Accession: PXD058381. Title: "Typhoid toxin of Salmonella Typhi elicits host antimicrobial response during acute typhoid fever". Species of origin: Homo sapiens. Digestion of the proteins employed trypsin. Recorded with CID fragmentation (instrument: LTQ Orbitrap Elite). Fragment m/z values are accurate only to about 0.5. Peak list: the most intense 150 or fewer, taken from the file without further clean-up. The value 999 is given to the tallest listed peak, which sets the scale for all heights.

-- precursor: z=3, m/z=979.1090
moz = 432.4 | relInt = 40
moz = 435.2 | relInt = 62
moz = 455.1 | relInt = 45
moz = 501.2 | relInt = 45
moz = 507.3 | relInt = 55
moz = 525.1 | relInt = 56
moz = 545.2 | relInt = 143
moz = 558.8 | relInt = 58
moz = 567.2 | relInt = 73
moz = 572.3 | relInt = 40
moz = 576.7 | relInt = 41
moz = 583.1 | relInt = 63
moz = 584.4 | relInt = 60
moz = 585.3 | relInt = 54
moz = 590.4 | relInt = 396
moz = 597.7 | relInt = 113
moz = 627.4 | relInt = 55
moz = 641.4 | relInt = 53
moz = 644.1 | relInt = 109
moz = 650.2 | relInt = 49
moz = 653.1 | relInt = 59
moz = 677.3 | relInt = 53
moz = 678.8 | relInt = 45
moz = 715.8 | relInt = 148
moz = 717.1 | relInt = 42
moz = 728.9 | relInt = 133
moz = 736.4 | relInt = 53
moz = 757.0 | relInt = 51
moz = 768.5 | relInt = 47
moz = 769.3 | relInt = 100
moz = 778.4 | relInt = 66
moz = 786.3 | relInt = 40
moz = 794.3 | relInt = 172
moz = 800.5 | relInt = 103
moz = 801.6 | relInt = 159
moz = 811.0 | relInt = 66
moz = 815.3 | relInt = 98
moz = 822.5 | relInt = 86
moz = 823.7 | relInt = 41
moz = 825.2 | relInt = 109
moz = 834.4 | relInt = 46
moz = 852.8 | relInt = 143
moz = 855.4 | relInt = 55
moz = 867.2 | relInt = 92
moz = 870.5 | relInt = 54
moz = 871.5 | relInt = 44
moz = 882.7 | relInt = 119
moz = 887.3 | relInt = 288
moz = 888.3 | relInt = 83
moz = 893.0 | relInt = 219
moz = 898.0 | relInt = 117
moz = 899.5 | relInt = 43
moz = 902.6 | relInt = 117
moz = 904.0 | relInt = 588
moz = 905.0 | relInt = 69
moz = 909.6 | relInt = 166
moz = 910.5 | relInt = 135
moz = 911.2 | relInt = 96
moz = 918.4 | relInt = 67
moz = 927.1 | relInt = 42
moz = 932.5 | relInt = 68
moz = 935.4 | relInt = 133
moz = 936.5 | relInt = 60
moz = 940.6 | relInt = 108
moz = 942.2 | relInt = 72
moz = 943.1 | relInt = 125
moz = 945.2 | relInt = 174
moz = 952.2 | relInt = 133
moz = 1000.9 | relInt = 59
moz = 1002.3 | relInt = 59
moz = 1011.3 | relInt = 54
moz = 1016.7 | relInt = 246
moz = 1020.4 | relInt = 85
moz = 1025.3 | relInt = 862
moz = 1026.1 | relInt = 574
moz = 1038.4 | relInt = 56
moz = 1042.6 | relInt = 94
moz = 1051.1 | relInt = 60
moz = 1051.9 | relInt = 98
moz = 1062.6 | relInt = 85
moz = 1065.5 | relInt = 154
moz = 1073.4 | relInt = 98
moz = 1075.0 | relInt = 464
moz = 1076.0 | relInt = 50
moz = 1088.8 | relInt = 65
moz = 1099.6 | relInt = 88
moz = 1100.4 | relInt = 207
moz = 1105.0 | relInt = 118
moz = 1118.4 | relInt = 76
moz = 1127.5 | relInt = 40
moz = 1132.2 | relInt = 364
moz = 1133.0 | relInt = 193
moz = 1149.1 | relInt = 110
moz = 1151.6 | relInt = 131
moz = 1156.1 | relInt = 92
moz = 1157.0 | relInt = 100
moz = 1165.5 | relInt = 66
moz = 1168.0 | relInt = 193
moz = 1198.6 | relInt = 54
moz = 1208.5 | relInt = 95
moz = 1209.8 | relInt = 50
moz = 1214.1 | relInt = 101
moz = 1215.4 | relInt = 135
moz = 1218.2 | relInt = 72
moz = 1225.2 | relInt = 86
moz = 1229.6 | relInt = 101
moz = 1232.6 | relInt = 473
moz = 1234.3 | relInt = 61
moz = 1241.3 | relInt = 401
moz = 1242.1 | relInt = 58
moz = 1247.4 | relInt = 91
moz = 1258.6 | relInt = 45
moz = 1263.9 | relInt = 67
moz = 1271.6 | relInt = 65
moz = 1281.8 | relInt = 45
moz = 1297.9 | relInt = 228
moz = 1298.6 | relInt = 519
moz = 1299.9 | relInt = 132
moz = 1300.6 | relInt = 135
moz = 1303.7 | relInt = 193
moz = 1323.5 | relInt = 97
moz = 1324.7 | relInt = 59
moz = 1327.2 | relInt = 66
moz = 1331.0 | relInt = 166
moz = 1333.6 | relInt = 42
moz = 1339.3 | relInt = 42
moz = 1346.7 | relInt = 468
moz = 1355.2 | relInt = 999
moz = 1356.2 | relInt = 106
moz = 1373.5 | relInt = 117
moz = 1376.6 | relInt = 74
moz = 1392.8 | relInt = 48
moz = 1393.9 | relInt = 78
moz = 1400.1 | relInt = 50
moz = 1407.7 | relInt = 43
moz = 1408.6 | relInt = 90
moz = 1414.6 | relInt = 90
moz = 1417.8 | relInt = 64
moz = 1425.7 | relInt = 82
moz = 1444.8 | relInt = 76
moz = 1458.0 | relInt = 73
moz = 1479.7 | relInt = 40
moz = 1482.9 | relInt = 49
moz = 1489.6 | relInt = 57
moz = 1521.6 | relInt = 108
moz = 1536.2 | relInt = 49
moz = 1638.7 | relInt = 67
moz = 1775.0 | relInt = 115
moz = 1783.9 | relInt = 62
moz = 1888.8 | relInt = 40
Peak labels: 455.1 b4, 572.3 y5-H2O, 590.4 y5, 728.9 y13^2, 769.3 b13^2 or y14-H2O^2, 778.4 y14^2, 834.4 y7, 887.3 b7, 888.3 b7 13C, 893.0 b15^2, 904.0 y23^3, 909.6 y16^2, 918.4 y8-NH3, 935.4 y8, 936.5 y8 13C, 945.2 y17^2, 1025.3 y18^2, 1042.6 b18-H2O^2, 1051.9 b18^2, 1075.0 y19^2, 1100.4 b9-H2O, 1118.4 b9, 1132.2 y20^2, 1151.6 y10, 1215.4 b10-H2O, 1241.3 y21^2, 1298.6 y11, 1355.2 y23^2, 1479.7 b12, 1888.8 y17
What it could be:
1) LLNNW[Dioxidation]DVC[Carbamidomethyl]ADM[Oxidation]VGTFTDTEDPAKFK, probability 90%
Modifications: dioxidation on W5, carbamidomethylation on C8 and oxidation on M11 | Precursor error: -0.0 ppm | Explained intensity: 38% | Bonds covered: 14 of 24 | Protein: Retinol-binding protein 4 (RBP4, P02753) | Order taken from the database: D10-M11, G13-T14, T16-D17, E19-D20, P21-K25